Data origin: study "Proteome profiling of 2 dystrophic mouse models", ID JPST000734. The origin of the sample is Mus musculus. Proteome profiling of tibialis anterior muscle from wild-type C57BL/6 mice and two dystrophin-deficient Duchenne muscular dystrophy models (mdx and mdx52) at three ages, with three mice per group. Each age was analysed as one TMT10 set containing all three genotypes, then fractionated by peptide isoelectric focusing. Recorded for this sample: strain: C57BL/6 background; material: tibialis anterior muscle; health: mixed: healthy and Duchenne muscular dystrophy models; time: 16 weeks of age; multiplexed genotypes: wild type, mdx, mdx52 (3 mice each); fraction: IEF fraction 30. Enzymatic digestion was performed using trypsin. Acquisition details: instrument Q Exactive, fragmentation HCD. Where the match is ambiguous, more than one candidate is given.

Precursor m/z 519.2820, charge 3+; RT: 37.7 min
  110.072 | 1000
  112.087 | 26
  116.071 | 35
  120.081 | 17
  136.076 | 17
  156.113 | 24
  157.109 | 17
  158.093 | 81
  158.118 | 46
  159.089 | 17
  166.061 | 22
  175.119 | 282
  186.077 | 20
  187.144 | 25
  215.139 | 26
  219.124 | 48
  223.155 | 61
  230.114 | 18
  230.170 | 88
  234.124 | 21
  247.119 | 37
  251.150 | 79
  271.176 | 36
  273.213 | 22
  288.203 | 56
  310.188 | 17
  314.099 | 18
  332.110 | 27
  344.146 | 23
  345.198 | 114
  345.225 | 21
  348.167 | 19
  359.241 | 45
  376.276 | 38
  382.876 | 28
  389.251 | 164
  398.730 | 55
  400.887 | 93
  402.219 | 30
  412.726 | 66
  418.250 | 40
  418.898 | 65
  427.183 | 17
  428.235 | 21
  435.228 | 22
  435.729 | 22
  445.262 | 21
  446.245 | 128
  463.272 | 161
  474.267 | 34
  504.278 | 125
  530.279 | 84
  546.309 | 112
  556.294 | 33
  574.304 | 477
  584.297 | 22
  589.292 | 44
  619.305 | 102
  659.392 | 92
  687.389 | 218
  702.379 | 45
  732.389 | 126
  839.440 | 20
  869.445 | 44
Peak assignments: 110.072 [imm. H] | 112.087 [imm. R-17] | 157.109 [y1-18] | 158.093 [y1-17] | 175.119 [y1] | 187.144 [int TL-28] | 215.139 [int TL] | 223.155 [int LH-28] | 230.114 [int TQ] | 230.170 [tag ion] | 251.150 [int LH] | 271.176 [y2-17] | 288.203 [y2] | 314.099 [int DDT-18] | 332.110 [int DDT] | 344.146 [int LDD] | 345.198 [b1] | 389.251 [y3] | 412.726 [b5^2] | 418.250 [a2] | 428.235 [b2-18] | 435.228 [y7^2] | 435.729 [y7^2+i] | 446.245 [b2] | 504.278 [y4] | 546.309 [a3] | 556.294 [b3-18] | 574.304 [b3] | 584.297 [b8^2] | 619.305 [y5] | 659.392 [a4] | 687.389 [b4] | 732.389 [y6] | 869.445 [y7]
Suggested sequence: [TMT6plex]-DTQLHLDDTLR, favoured
Measured neutral mass: 1554.824 Da